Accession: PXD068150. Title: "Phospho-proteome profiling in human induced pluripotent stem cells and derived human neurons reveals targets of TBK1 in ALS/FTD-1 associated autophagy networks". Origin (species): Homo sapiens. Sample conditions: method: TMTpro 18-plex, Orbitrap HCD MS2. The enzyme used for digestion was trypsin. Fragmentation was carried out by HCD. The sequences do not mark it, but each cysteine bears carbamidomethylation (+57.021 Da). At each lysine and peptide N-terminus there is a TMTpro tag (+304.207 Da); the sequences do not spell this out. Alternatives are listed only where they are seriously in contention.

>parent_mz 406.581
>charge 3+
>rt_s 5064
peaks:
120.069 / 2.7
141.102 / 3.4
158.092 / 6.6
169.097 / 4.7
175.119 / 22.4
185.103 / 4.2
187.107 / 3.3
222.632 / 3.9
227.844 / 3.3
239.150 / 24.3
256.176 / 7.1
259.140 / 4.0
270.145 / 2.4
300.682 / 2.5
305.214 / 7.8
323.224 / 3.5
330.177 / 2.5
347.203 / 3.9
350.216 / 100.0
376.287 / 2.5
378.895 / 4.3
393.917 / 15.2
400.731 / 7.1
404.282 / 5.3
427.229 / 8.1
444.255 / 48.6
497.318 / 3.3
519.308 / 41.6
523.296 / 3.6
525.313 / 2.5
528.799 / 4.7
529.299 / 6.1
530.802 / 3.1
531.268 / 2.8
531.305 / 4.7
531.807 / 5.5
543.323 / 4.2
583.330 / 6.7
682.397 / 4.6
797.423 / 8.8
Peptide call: VDVRPATR
Assignment confidence: confident, 99%
Modified residues: only the fixed ones
Molecular formula: C46[13C]7H93N15[15N]2O15
Intensity explained: 73%
Cleavages seen: 6 of 7
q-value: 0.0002
Source protein: Cleavage and polyadenylation specificity factor subunit 7 (CPSF7, Q8N684)
Protein's organism: Homo sapiens
Annotation:
- 141.102: int(PA-CO)
- 158.092: y1-NH3
- 169.097: int(PA)
- 175.119: y1
- 222.632: y4++
- 256.176: int(VR)
- 259.140: y2-NH3
- 270.145: int(PAT)
- 300.682: y5++
- 305.214: tag ion
- 330.177: y3-NH3
- 347.203: y3
- 350.216: y6++
- 376.287: a1
- 404.282: b1
- 427.229: y4-NH3
- 444.255: y4
- 519.308: b2
- 583.330: y5-NH3
- 682.397: y6-NH3
- 797.423: y7-NH3